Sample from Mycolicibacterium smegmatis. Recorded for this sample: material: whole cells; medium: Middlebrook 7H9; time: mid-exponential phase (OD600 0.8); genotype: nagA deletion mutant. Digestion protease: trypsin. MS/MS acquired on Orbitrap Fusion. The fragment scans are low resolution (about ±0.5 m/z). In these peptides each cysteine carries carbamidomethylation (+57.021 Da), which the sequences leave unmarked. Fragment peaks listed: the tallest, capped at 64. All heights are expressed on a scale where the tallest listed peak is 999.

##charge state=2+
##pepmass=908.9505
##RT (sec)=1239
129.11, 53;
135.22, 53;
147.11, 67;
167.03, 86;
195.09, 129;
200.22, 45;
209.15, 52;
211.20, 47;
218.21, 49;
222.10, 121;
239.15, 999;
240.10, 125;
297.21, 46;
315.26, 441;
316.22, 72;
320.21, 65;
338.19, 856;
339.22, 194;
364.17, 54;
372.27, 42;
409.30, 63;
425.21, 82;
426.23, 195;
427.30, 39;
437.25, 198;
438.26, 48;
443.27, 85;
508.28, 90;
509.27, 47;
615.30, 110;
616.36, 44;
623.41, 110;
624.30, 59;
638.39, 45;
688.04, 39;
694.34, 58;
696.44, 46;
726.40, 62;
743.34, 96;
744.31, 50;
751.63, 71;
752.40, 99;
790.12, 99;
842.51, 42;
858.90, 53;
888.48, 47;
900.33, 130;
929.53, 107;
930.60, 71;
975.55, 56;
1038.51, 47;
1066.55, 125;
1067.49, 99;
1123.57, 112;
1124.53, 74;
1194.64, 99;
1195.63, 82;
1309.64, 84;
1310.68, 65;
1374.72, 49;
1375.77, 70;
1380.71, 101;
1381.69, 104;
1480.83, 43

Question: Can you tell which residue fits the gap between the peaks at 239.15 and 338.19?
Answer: A gap of 99.04 fits valine (V), residue mass 99.07.

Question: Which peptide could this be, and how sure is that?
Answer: THVVADAGHSVQGDQPAK
Probability: 0.99
Runners-up: n/a

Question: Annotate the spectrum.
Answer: 129.11 y1-H2O, 147.11 y1, 200.22 y2-H2O, 211.20 a2, 218.21 y2, 222.10 b2-NH3, 239.15 b2, 297.21 y3-H2O, 315.26 y3, 320.21 b3-H2O, 338.19 b3, 409.30 a4, 425.21 y4-H2O, 426.23 y4-NH3, 427.30 y4-NH3 13C, 437.25 b4, 438.26 b4 13C, 443.27 y4, 508.28 b5, 615.30 y6, 616.36 y6 13C, 623.41 b6, 624.30 b6 13C, 694.34 b7, 726.40 y7-NH3, 743.34 y7, 744.31 y7 13C, 790.12 y16++, 842.51 y8, 888.48 b9, 929.53 y9, 930.60 y9 13C, 975.55 b10, 1066.55 y10, 1067.49 y10 13C, 1123.57 y11, 1124.53 y11 13C, 1194.64 y12, 1195.63 y12 13C, 1309.64 y13, 1310.68 y13 13C, 1374.72 b14, 1380.71 y14, 1381.69 y14 13C

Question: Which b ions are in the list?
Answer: b2, b3, b4, b5, b6, b7, b9, b10 and b14.

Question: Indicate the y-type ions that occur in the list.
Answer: y1, y2, y3, y4, y6, y7, y8, y9, y10, y11, y12, y13, y14 and y16.

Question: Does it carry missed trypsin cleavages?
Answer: Zero.